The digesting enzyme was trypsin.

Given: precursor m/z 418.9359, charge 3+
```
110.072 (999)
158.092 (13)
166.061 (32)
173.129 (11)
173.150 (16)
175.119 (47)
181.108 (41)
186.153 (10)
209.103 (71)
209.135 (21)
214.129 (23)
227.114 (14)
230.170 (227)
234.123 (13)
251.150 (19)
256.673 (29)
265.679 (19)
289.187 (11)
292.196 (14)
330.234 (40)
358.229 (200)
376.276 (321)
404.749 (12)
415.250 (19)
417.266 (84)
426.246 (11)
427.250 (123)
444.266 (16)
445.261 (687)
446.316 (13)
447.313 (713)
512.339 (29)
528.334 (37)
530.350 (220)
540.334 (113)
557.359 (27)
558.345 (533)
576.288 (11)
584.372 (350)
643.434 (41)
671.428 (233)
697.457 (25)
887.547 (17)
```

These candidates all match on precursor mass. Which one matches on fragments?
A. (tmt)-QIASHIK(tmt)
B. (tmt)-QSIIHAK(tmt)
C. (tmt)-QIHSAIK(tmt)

B, sequence (tmt)-QSIIHAK(tmt).

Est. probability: 0.99
Peak labels:
- 110.072: immonium H
- 181.108: internal-HA-28
- 209.103: internal-HA
- 230.170: whole tag
- 251.150: internal-IH
- 330.234: a1
- 358.229: b1
- 376.276: y1
- 404.749: b5^2+
- 417.266: a2
- 427.250: b2-18
- 445.261: b2
- 447.313: y2
- 530.350: a3
- 540.334: b3-18
- 558.345: b3
- 584.372: y3
- 643.434: a4
- 671.428: b4
- 697.457: y4